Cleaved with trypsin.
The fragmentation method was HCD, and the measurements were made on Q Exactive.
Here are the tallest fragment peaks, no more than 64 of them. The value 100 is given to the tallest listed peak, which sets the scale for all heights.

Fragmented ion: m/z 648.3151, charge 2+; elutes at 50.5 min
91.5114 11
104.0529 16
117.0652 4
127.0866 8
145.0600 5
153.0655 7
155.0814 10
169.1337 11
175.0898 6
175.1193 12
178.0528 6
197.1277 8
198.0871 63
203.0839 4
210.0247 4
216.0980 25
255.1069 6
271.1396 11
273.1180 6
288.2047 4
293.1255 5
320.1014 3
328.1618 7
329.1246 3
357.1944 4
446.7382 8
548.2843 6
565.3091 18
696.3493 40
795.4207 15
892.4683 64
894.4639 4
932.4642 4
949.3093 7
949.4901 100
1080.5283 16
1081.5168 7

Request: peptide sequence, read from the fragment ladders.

Precursor m/z 648.3151, charge 2+, neutral mass 1294.616 Da.

Reading from the C-terminal end, the y series starts at water plus a proton (19.018):
y1 175.1193: +156.1015 = R
y2 288.2047: +113.0854 = L/I
y4 565.3091: +277.1044 = perhaps N + Y (order unknown)
y5 696.3493: +131.0402 = M
y6 795.4207: +99.0714 = V
y7 892.4683: +97.0476 = P
y8 949.4901: +57.0218 = G
y9 1080.5283: +131.0382 = M
From: last y ion; to: whole peptide (MH+); difference: 215.09 = perhaps N + T, or Q + S (order unknown)

b series read N-terminus first; origin at a proton (1.007):
b2 145.0600: +144.0527 = perhaps G + S (order unknown)
b3 216.0980: +71.0380 = A

Reading, N- to C-terminus: [144.0527]AMGPVM[277.1044]LR (unresolved stretches are given as masses). L = Leu or Ile.

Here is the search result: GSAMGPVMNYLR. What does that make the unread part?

Gap 144.0527 -> GS (144.053)
Gap 277.1044 -> NY (277.106)
Whole peptide: calculated 1294.616 Da, measured 1294.616.

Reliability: near certain, 99%
Fragment assignments:
- Imm-M, 104.0529
- a2, 117.0652
- int. GP-28, 127.0866
- b2, 145.0600
- int. GP, 155.0814
- int. PV-28, 169.1337
- int. AM-28, 175.0898
- y1, 175.1193
- int. PV, 197.1277
- b3-18, 198.0871
- int. AM, 203.0839
- b3, 216.0980
- y2, 288.2047
- b4-18, 329.1246
- y7^2, 446.7382
- y4-17, 548.2843
- y4, 565.3091
- y5, 696.3493
- y6, 795.4207
- y7, 892.4683
- y8-17, 932.4642
- y8, 949.4901
- y9, 1080.5283